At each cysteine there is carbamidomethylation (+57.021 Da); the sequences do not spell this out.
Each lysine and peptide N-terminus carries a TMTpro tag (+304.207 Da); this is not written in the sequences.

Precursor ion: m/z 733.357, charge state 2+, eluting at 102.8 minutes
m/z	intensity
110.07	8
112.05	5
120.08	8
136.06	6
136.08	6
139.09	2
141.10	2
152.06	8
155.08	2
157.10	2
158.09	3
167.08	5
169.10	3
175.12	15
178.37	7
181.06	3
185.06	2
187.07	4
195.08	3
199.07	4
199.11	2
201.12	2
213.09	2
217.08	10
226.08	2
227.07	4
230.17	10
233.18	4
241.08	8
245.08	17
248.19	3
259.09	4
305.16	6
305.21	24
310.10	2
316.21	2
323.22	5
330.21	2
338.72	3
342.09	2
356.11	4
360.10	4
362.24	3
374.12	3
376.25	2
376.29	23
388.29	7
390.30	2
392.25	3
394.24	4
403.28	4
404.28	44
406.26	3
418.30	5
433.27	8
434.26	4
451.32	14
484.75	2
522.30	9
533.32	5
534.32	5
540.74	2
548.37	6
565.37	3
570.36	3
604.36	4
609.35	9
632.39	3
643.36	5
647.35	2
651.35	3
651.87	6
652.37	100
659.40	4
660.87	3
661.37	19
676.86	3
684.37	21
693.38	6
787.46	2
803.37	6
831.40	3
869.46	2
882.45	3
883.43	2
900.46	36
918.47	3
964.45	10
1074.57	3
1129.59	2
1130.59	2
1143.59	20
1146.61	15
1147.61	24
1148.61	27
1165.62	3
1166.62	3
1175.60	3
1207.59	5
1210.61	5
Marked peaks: y1 +R (175.12); y4 +SLF (522.30); y5 +E (651.35); b1 +V (404.28); y1-NH3 (158.09); y2-NH3 (305.16); y8-H3PO4 (964.45); b3-H3PO4 (570.36); a1 (376.29); precursor-H3PO4++ (684.37); Imm-F (120.08); whole tag (305.21)
Possible peptides: {"VPS[Phospho]M[Oxidation]ESLFR": "99%"}
Calculated monoisotopic mass: 1464.7009 Da
Explained intensity: 22%
Backbone bonds with an ion: 4 of 8
Protein: Golgin subfamily A member 4 (Golga4, Q91VW5)
Observed mass: 1464.699 Da
Order not fixed by the main ion series: P2-M4, S6-F8

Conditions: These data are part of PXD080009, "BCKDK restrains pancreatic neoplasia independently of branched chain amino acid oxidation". organism=Mus musculus. Mouse pancreas tissue from a KRAS G12D PanIN model was analysed to study the role of BCKDK and BCKDH complex loss in pancreatic neoplasia. Phosphopeptides were enriched and quantified with TMT 16-plex labelling. Experimental condition: material: pancreas tissue; extract: phosphopeptide enrichment (Fe-NTA). Peptides were produced with trypsin as the protease. Spectra were acquired by HCD fragmentation; the instrument was Orbitrap Fusion Lumos.